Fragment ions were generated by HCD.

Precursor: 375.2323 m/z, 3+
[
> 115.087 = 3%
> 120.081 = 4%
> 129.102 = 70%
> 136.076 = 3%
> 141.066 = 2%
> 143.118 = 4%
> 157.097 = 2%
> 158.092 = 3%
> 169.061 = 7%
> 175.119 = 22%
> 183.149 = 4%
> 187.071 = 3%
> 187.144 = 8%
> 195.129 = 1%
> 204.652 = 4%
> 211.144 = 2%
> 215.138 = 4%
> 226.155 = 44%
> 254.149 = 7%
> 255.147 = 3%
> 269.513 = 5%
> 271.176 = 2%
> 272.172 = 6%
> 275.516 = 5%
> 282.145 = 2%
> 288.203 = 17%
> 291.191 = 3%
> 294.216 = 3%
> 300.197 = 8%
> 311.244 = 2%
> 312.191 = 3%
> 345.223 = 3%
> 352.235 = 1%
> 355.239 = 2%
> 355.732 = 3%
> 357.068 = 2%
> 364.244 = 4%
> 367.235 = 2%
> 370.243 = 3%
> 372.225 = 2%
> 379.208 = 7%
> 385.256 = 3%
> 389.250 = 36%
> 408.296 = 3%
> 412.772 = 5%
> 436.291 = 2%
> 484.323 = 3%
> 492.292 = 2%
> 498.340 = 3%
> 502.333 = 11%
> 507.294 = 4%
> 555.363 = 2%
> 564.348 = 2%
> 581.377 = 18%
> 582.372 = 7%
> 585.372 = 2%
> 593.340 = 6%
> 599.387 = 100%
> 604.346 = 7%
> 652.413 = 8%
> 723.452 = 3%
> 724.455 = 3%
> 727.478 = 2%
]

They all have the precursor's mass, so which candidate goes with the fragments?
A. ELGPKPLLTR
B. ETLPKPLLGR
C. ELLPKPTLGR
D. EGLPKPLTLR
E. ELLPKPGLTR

D; EGLPKPLTLR. b and y ions that find a matching peak: 9 for A, 3 for B, 5 for C, 11 for D and 6 for E.

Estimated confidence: 99%
Fragment matches: 158.092 y1-NH3; 169.061 b2-H2O; 175.119 y1; 183.149 LP-CO internal; 187.071 b2; 187.144 LT-CO internal; 195.129 y3^2; 211.144 LP internal; 215.138 LT internal; 226.155 PK internal; 254.149 b5-H2O^2; 271.176 y2-NH3; 275.516 y7^3; 282.145 b3-H2O; 288.203 y2; 291.191 y5-H2O^2; 300.197 y5^2; 312.191 PLT internal; 355.239 y6-H2O^2; 355.732 y6-NH3^2; 364.244 y6^2; 372.225 y3-NH3; 389.250 y3; 412.772 y7^2; 436.291 LPKP internal; 484.323 y4-H2O; 502.333 y4; 507.294 b5-H2O; 581.377 y5-H2O; 599.387 y5; 604.346 b6-H2O; 727.478 y6